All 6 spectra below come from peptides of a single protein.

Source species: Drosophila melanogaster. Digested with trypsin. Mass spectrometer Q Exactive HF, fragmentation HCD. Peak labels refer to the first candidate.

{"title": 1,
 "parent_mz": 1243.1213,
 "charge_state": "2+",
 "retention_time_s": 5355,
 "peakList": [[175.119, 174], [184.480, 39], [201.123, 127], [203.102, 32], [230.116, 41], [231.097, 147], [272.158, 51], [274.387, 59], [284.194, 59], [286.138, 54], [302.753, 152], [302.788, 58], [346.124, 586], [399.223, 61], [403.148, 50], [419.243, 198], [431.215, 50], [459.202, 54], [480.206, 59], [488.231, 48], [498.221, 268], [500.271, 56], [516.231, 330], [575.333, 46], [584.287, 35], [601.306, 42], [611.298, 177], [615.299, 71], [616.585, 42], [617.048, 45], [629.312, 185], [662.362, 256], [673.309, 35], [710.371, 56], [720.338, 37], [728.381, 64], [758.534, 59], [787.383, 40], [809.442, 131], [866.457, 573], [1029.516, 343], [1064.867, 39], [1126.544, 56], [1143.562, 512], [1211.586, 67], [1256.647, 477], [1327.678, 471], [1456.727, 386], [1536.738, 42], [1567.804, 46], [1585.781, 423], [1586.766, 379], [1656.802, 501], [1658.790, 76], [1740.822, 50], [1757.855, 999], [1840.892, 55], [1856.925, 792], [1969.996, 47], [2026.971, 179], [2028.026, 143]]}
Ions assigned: 175.119 -> y1, 201.123 -> internal-VT, 203.102 -> a2, 231.097 -> b2, 272.158 -> internal-VTA, 286.138 -> internal-DIG, 346.124 -> b3, 399.223 -> internal-DIGI, 419.243 -> y3, 431.215 -> a4, 459.202 -> b4, 488.231 -> a5, 498.221 -> b5-H2O, 516.231 -> b5, 575.333 -> y5, 611.298 -> b6-H2O, 629.312 -> b6, 662.362 -> y6, 710.371 -> b7-H2O, 728.381 -> b7, 809.442 -> y7, 866.457 -> y8, 1029.516 -> b10, 1126.544 -> y10-NH3, 1143.562 -> y10, 1211.586 -> b12-H2O, 1256.647 -> y11, 1327.678 -> y12, 1456.727 -> b14, 1585.781 -> y14, 1656.802 -> y15, 1658.790 -> b16-H2O, 1740.822 -> y16-NH3, 1757.855 -> y16, 1856.925 -> y17, 1969.996 -> y18
Top candidate: TEDIGIVTAEEALNYGFSGVMLR (prob. 0.99)

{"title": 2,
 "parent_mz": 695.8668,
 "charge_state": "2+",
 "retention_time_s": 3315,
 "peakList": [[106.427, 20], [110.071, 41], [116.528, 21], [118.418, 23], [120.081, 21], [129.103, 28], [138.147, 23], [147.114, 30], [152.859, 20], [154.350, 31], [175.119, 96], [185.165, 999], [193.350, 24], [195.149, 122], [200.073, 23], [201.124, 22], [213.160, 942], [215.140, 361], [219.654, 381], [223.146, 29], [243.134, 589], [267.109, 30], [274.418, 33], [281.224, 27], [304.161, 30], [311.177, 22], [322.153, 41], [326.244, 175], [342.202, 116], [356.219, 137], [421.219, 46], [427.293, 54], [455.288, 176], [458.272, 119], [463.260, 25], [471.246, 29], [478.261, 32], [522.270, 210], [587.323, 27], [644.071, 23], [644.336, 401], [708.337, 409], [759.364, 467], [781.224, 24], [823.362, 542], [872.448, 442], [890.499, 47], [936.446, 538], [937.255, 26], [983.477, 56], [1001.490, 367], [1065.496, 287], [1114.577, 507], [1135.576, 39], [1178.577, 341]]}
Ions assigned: 175.119 -> y1, 185.165 -> a2, 195.149 -> b2-H2O, 201.124 -> internal-TV, 213.160 -> b2, 215.140 -> internal-LE-CO, 243.134 -> internal-LE, 322.153 -> y2, 326.244 -> b3, 342.202 -> internal-VLE, 356.219 -> internal-LEL, 421.219 -> y3, 427.293 -> a4, 455.288 -> b4, 458.272 -> y4-CH4SO, 471.246 -> internal-LELD, 522.270 -> y4, 644.336 -> y6-CH4SO, 708.337 -> y6, 759.364 -> y7-CH4SO, 823.362 -> y7, 872.448 -> y8-CH4SO, 936.446 -> y8, 1001.490 -> y9-CH4SO, 1065.496 -> y9, 1114.577 -> y10-CH4SO, 1178.577 -> y10
Top candidate: LVLELDGETVM[Oxidation]R (prob. 0.99)

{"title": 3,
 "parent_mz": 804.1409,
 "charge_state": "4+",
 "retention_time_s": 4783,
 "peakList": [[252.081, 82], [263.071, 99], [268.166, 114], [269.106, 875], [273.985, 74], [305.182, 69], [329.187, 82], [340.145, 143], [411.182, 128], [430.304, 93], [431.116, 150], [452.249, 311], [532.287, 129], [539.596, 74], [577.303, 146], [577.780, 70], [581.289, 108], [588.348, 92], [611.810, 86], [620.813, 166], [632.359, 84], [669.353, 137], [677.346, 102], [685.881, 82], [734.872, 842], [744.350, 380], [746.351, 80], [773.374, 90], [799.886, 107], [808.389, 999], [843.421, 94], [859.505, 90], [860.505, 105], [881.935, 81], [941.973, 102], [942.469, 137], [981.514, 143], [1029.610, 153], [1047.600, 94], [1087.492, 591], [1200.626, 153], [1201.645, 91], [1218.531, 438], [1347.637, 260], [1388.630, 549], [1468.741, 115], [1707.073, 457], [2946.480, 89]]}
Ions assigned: 263.071 -> internal-DM[Oxidation], 268.166 -> internal-PLG, 269.106 -> b2, 305.182 -> y3, 340.145 -> b3, 411.182 -> b4, 452.249 -> y4, 577.303 -> b11^2, 581.289 -> y5, 611.810 -> b12-H2O^2, 620.813 -> b12^2, 677.346 -> b13^2, 734.872 -> b14^2, 744.350 -> y6, 799.886 -> y14^2, 808.389 -> b15^2, 843.421 -> b7, 941.973 -> b18^2, 942.469 -> b18^2 iso1, 1087.492 -> y9, 1218.531 -> y10, 1388.630 -> y12, 1468.741 -> b14
Top candidate: MHAAYIRPGGVSLDM[Oxidation]PLGLMDDIYEFASK (prob. 0.99)

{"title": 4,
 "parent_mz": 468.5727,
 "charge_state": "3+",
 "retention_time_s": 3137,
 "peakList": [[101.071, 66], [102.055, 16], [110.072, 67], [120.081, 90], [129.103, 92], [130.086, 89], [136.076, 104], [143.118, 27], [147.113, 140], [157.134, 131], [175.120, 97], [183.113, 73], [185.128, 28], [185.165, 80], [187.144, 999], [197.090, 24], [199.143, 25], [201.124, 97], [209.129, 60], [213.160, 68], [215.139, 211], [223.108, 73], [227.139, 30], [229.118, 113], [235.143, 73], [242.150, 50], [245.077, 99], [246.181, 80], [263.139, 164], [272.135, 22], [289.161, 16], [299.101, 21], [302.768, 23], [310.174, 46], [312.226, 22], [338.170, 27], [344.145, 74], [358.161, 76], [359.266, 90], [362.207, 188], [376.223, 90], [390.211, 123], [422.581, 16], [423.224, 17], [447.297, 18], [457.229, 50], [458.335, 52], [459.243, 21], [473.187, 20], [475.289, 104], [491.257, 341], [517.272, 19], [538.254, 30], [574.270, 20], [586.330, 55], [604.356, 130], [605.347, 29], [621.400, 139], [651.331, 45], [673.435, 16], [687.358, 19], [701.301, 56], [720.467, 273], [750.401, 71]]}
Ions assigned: 102.055 -> imm E, 175.120 -> y1, 201.124 -> a2, 229.118 -> b2, 272.135 -> y2-NH3, 289.161 -> y2, 358.161 -> b3, 390.211 -> y3, 457.229 -> b4, 491.257 -> y4, 586.330 -> y5-H2O, 701.301 -> b6
Top candidate: LDEVEDVLTTNR (prob. 0.99)
Likely co-fragmented peptide: TLVYVLVK (2+), giving 147.113 -> y1, 215.139 -> b2, 246.181 -> y2, 359.266 -> y3, 458.335 -> y4, 621.400 -> y5, 720.467 -> y6

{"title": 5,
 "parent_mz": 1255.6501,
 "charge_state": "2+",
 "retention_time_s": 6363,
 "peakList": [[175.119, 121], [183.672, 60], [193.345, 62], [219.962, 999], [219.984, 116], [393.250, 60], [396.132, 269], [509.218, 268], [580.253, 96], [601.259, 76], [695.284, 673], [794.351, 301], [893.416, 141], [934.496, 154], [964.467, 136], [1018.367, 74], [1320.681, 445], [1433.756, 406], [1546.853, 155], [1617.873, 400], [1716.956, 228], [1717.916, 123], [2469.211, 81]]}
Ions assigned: 175.119 -> y1, 396.132 -> b3, 509.218 -> b4, 580.253 -> b5, 695.284 -> b6, 794.351 -> b7, 893.416 -> b8, 934.496 -> y8, 964.467 -> b9, 1320.681 -> y12, 1433.756 -> y13, 1546.853 -> y14, 1617.873 -> y15, 1716.956 -> y16
Top candidate: [Gln->pyro-Glu]-QHM[Oxidation]LADVVAIIGTLDVVFGEIDR (prob. 0.99)

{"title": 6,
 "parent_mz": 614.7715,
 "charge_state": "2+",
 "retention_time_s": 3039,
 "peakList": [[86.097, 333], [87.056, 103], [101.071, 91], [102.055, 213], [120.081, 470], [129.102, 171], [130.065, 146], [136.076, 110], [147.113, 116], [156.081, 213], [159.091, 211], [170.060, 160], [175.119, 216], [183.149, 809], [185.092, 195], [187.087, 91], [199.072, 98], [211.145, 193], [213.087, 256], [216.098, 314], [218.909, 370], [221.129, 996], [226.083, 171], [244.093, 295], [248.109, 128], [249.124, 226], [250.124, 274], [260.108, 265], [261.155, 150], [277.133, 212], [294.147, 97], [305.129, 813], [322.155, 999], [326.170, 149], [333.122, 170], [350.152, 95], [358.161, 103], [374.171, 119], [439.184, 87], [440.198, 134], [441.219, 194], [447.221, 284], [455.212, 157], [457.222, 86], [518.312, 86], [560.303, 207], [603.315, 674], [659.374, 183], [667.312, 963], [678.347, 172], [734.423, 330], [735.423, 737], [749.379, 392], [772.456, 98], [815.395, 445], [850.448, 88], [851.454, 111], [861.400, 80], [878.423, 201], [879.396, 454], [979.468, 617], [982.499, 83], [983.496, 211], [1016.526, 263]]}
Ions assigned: 102.055 -> imm E, 120.081 -> imm F, 129.102 -> y1-H2O, 136.076 -> imm Y, 147.113 -> y1, 159.091 -> imm W, 294.147 -> y2, 322.155 -> a2, 350.152 -> b2, 374.171 -> internal-PEF, 439.184 -> internal-PDPE, 440.198 -> y7^2, 441.219 -> y3, 603.315 -> y5-CH4SO, 667.312 -> y5, 815.395 -> y7-CH4SO, 879.396 -> y7
Top candidate: WYPDPEFM[Oxidation]K (prob. 0.99)

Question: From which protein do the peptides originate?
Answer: Complex I-49kD (ND-49, Q9V4E0).

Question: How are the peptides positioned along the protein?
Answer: WYPDPEFMK (42-50), LVLELDGETVMR (102-113), MHAAYIRPGGVSLDMPLGLMDDIYEFASK (227-255), LDEVEDVLTTNR (260-271), TEDIGIVTAEEALNYGFSGVMLR (277-299), QHMLADVVAIIGTLDVVFGEIDR (446-468).

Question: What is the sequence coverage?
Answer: That is 108 of 468 residues, so 23%.